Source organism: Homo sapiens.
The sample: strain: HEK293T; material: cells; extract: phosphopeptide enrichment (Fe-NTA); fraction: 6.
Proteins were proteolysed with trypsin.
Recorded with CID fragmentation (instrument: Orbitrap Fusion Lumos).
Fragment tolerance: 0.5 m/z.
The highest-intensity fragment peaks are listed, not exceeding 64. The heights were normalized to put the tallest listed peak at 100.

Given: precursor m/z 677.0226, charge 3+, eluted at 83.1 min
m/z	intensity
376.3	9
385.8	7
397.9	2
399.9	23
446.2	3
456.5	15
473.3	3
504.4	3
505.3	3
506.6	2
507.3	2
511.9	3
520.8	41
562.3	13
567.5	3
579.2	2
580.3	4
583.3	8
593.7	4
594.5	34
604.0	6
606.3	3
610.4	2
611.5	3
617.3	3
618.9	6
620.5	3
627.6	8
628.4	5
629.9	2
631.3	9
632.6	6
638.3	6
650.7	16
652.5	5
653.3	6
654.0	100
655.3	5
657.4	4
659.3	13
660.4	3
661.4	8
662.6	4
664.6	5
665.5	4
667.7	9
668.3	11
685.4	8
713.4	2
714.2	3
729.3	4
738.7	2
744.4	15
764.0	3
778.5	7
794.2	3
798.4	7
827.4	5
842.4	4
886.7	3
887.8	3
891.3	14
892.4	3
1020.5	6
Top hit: [+229.1629]-QVFGHLEFLS[+79.9663]GEK[+229.1629]
Posterior probability: 0.99
Competing matches: none found
Elemental formula: C85[13C]8H144N19[15N]2O27P
Calculated monoisotopic mass: 2028.0487 Da
Mass error: -1.4 ppm
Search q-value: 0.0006
Source protein: Lysine-rich nucleolar protein 1 (KNOP1, Q1ED39)
Organism: Homo sapiens
Neutral mass: 2028.046 Da
Stretches of unproven order: Q1-G4
Peaks accounted for: {"b7^2+": 520.8, "b8^2+": 594.5, "b5^2+": 399.9, "b9^2+": 650.7, "b6^2+": 456.5, "y5-98": 744.4, "y3": 562.3, "y4-98": 631.3, "y1": 376.3, "b4": 661.4, "b5": 798.4, "y4": 729.3, "b4 iso1": 662.6, "y5": 842.4, "y2": 505.3}